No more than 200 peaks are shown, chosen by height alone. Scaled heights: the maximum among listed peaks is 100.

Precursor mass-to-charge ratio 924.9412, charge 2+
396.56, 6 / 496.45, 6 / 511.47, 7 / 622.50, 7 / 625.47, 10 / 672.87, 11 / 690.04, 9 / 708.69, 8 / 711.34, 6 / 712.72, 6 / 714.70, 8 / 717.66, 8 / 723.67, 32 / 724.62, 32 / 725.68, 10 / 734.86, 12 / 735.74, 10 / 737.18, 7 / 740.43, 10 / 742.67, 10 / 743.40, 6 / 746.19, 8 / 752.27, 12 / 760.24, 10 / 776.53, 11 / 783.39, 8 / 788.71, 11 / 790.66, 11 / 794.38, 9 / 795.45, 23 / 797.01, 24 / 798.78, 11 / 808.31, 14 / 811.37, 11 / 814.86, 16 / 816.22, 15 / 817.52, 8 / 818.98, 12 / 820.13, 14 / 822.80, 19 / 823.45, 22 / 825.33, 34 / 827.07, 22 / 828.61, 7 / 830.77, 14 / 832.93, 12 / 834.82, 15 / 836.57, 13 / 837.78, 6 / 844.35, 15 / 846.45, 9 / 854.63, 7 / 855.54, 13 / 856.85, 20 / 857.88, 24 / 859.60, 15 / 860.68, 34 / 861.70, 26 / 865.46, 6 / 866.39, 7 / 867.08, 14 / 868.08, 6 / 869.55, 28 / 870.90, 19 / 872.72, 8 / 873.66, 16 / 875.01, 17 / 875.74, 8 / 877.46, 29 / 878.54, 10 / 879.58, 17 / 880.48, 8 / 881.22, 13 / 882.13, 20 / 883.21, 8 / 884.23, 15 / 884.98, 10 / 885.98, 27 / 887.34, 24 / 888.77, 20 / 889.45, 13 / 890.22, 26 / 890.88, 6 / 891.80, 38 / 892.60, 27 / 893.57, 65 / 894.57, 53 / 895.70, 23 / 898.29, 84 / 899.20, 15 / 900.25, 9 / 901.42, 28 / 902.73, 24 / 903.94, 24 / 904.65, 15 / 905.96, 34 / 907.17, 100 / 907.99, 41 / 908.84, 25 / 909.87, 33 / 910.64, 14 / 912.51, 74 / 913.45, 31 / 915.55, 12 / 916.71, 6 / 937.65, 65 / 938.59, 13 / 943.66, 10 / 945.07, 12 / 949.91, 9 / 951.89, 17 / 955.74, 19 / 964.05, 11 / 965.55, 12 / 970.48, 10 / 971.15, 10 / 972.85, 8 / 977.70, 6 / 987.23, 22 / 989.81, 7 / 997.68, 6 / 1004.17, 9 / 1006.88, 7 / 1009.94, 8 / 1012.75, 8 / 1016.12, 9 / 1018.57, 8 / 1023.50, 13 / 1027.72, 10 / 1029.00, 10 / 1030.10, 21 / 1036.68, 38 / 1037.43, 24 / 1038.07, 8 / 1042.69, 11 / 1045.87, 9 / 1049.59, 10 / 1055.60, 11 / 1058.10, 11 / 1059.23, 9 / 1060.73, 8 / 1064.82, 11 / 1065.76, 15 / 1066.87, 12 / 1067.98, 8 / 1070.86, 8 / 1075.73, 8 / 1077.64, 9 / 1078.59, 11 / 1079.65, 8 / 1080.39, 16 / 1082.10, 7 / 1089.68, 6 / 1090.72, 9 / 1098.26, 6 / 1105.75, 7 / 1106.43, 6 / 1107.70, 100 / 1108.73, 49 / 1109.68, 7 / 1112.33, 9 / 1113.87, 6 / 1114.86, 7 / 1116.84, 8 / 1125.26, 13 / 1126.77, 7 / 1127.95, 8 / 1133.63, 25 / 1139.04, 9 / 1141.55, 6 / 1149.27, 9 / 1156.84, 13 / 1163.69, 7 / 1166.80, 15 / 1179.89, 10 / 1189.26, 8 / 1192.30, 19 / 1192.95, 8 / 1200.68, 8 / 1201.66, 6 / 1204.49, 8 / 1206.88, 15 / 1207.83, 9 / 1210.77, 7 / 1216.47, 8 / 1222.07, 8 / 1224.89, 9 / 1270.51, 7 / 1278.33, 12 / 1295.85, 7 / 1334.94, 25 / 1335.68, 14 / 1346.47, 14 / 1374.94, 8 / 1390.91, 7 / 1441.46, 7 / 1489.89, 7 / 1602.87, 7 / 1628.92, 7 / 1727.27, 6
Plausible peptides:
#1 TVGEQQVAVDVTM[Oxidation]DQGR (confidence 0.99)
PTMs: oxidation on M13
Elemental formula: C74H125N23O30S
Precursor error: -0.3 ppm
Matched intensity: 18%
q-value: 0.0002
Stretches of unproven order: T1-V2, G3-Q5, Q15-R17
Peaks accounted for: y(5) 622.50, b(6)-H2O 625.47, y(6) 723.67, b(7) 742.67, y(15)(2+) 825.33, b(9) 912.51, b(9) iso1 913.45, y(8) 937.65, y(8) iso1 938.59, b(10) 1027.72, y(9) 1036.68, y(10)-H2O 1089.68, y(10) 1107.70, y(10) iso1 1108.73, b(11) 1126.77, y(11) 1206.88, y(11) iso1 1207.83, b(12)-NH3 1210.77, y(12) 1334.94, b(13) 1374.94, b(14) 1489.89

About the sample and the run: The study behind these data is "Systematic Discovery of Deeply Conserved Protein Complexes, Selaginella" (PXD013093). The sample is from Selaginella moellendorffii. The sample: run type: fraction series; material: green tissue; extract: native protein extract, size exclusion chromatography; fraction: SEC fraction 05. Enzyme: trypsin. The measurements were made on Orbitrap Fusion Lumos. Fragment masses are of low resolution, good to about 0.5 m/z.